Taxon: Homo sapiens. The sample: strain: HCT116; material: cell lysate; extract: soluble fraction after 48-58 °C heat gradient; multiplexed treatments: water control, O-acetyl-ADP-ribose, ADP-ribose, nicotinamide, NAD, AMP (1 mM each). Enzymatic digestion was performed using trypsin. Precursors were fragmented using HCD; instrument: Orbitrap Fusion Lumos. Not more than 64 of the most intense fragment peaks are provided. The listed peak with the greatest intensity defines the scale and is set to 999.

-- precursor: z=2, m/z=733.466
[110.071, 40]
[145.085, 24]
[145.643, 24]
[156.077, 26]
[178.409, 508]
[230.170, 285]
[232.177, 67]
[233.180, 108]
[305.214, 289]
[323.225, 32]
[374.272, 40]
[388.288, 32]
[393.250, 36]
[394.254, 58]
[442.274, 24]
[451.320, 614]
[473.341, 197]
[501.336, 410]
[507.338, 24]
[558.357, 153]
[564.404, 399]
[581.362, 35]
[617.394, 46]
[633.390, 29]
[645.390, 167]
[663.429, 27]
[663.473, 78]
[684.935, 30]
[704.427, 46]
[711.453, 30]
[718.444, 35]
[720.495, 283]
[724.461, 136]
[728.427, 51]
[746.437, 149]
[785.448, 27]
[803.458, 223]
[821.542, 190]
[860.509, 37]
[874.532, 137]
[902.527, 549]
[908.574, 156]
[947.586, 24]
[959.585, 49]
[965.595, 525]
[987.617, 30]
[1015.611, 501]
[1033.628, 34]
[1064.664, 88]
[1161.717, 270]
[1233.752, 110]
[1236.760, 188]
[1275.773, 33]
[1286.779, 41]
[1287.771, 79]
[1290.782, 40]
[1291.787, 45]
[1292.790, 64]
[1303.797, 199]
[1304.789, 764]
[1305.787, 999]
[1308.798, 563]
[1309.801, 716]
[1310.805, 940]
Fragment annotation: 451.320 (y1); 564.404 (y2); 663.473 (y3); 720.495 (y4); 821.542 (y5); 908.574 (y6); 965.595 (y7); 1064.664 (y8); 501.336 (b2); 558.357 (b3); 645.390 (b4); 746.437 (b5); 803.458 (b6); 902.527 (b7); 1015.611 (b8); 947.586 (y7-H2O); 728.427 (b5-H2O); 785.448 (b6-H2O); 374.272 (a1); 473.341 (a2); 617.394 (a4); 718.444 (a5); 874.532 (a7); 987.617 (a8); 724.461 (precursor-H2O 2+); 305.214 (cleaved tag)
Top candidate: (tmtpro)-PVGSTGVIK(tmtpro) (99%)
Formula: C54[13C]14H118N12[15N]4O18; Theoretical neutral mass: 1464.9161 Da; Bonds covered: 8 of 8; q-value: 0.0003; Protein: PDZ and LIM domain protein 5 (PDLIM5, Q96HC4); Position in protein: 351-359; Organism: Homo sapiens; Observed mass: 1464.917 Da; Order not shown by the fragments: none